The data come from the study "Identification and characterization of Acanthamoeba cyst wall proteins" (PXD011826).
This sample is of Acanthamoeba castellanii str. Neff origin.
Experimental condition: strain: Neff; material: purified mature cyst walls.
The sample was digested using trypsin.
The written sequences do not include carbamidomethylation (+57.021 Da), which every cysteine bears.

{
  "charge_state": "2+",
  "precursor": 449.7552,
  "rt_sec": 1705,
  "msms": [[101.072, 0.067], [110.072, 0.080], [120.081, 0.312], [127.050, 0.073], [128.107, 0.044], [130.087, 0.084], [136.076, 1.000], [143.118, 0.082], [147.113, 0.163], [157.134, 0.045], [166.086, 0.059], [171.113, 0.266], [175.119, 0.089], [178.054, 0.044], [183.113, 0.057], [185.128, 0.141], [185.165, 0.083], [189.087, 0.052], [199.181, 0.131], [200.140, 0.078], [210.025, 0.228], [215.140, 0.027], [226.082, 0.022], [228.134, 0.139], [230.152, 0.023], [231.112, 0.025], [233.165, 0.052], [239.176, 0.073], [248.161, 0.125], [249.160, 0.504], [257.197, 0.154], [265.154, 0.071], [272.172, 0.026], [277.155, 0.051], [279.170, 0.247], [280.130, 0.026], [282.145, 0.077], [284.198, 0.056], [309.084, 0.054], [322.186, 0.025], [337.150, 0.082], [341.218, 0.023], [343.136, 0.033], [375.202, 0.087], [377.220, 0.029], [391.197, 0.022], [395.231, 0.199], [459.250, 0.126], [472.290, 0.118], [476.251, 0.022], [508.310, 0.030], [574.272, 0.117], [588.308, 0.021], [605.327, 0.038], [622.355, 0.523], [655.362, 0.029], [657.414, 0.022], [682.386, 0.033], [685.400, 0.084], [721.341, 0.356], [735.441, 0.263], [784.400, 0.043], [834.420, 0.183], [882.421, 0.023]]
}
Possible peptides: {"YLNLFTK": "near certain"}
PTMs: none
Chemical formula: C44H67N9O11
Error: -0.2 ppm
Intensity explained: 50%
Bonds covered: 6 of 6
Observed mass: 897.496 Da
Residues whose order the peaks leave open: none
Peak assignments:
| m/z | ion |
|---|---|
| 147.11 | y1+ +K |
| 248.16 | y2+ +T |
| 395.23 | y3+ +F |
| 508.31 | y4+ +L |
| 622.36 | y5+ +N |
| 735.44 | y6+ +L |
| 277.16 | b2+ +YL |
| 391.20 | b3+ +N |
| 130.09 | y1-NH3+ |
| 230.15 | y2-H2O+ |
| 377.22 | y3-H2O+ |
| 605.33 | y5-NH3+ |
| 249.16 | a2+ |
| 200.14 | int(LN-CO) |
| 228.13 | int(LN) |
| 341.22 | int(LNL) |
| 375.20 | int(NLF) |
| 476.25 | int(NLFT) |
| 120.08 | Imm-F |
| 136.08 | Imm-Y |